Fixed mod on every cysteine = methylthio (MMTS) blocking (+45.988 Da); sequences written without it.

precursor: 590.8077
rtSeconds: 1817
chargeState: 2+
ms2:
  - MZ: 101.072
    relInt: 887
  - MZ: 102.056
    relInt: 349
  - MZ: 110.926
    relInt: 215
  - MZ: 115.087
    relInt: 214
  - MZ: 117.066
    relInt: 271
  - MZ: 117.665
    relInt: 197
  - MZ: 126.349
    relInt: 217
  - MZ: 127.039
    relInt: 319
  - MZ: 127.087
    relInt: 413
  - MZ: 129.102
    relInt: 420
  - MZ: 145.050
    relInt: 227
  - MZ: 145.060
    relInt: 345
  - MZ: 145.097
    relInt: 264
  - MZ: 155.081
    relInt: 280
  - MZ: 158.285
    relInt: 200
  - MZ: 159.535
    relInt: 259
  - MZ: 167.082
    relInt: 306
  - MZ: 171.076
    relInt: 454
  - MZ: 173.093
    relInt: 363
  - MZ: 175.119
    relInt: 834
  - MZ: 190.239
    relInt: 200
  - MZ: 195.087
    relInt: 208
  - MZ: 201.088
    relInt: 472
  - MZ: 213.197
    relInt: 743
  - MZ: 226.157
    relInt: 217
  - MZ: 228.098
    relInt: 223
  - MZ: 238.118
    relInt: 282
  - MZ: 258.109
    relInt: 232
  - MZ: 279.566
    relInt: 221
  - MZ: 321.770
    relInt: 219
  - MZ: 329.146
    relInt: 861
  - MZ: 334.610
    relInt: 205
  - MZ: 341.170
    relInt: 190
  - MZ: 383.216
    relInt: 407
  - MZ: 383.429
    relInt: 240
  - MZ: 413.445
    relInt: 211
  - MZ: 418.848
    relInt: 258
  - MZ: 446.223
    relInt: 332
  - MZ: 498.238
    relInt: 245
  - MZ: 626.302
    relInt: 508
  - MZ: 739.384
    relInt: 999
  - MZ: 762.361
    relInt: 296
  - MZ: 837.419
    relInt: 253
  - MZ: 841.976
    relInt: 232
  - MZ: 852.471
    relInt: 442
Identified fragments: 175.119 y1, 383.216 y3, 498.238 y4, 626.302 y5, 739.384 y6, 852.471 y7, 201.088 b2, 329.146 b3, 173.093 a2, 101.072 immonium Q, 102.056 immonium E
Putative IDs: {"AEQLLQDAHR": "99%"}
Molecular formula: C49H81N17O17; Error: +1.0 ppm; Share of listed intensity explained: 40%; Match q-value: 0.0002; Protein match: Laminin subunit beta-2 (Lamb2, Q61292); Location: 1584-1593; Organism: Mus musculus; Stretches of unproven order: A1-E2, A8-H9

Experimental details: Biological source: Mus musculus. Atlas of the normal mouse pancreas matrisome, built to inform a synthetic 3D matrix for pancreatic ductal adenocarcinoma organoids. Extracellular matrix proteins from normal pancreata of 10 C57BL/6 mice were profiled by label-free LC-MS/MS. Recorded for this sample: strain: C57BL/6; material: pancreas; health: normal; extract: extracellular matrix proteins. The proteins were cleaved with trypsin. The experiment used Q Exactive HF-X as its mass spectrometer.